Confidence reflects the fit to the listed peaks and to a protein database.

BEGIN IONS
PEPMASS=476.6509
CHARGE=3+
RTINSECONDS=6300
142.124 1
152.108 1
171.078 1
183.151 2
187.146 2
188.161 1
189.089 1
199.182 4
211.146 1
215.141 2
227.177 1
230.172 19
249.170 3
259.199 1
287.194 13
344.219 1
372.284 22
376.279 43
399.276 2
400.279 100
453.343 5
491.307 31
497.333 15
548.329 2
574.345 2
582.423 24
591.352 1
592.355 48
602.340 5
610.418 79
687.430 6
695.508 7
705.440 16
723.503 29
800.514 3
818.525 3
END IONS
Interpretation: [TMT6plex]-GIPILLTDK[TMT6plex] (confidence 99%)
Mods: a TMT 6/10/11-plex tag on the N-terminus and a TMT 6/10/11-plex tag on K9 | Theoretical neutral mass: 1426.9165 Da | Backbone bonds with an ion: 8 of 8 | Protein: Ig domain protein group 2 domain protein (Dhaf_4476, B8FWI0) | Residues: 424-432 | Measured neutral mass: 1426.931 Da | Order taken from the database: none
Ions assigned:
y1 376.279
y2 491.307
y3 592.355
y4 705.440
y5 818.525
b1 287.194
b2 400.279
b3 497.333
b4 610.418
b5 723.503
y3-H2O 574.345
y4-H2O 687.430
y4-H2O++ 344.219
y5-H2O 800.514
a1 259.199
a2 372.284
a4 582.423
a5 695.508
internal IP-CO 183.151
internal LT-CO 187.146
internal IL-CO 199.182
internal IP 211.146
internal LT 215.141
internal IL 227.177
tag ion 230.172

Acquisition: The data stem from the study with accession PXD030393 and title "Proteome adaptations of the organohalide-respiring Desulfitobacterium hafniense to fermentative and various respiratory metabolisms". The sample was taken from Desulfitobacterium hafniense DCB-2. Peptides were generated by digestion with trypsin. Instrument used: Orbitrap Fusion Lumos. Fragmentation used: HCD.